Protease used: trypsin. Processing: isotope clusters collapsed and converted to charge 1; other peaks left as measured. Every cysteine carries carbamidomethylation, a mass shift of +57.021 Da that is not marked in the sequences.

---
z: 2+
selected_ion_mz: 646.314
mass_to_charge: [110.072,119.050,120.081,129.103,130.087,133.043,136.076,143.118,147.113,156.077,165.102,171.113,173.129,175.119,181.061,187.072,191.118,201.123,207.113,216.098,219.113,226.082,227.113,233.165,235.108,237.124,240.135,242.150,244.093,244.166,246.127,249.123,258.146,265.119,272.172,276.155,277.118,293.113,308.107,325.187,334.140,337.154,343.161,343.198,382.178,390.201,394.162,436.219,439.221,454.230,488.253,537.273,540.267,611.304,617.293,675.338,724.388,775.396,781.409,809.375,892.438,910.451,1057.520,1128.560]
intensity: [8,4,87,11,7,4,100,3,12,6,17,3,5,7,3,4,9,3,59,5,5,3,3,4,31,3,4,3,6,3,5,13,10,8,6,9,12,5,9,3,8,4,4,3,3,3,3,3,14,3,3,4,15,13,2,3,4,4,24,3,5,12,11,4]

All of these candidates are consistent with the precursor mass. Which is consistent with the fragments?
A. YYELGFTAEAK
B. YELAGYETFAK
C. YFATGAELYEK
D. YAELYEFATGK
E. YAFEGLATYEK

Choice E, YAFEGLATYEK.

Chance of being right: 99%
Peaks accounted for: 136.076: imm Y, 120.081: imm F, 207.113: a2, 235.108: b2, 781.409: y7, 540.267: y4, 439.221: y3, 249.123: internal FE-28, 611.304: y5, 147.113: y1, 910.451: y8, 277.118: internal FE, 1057.520: y9, 129.103: y1-18, 258.146: y2-18, 276.155: y2, 191.118: internal AF-28, 334.140: internal FEG, 265.119: internal TY, 130.087: y1-17, 293.113: internal YE, 892.438: y8-18, 219.113: internal AF, 1128.560: y10, 187.072: internal EG, 724.388: y6, 171.113: internal GL, 143.118: internal GL-28, 237.124: internal TY-28, 242.150: internal GLA, 343.198: internal GLAT, 382.178: b3, 394.162: internal TYE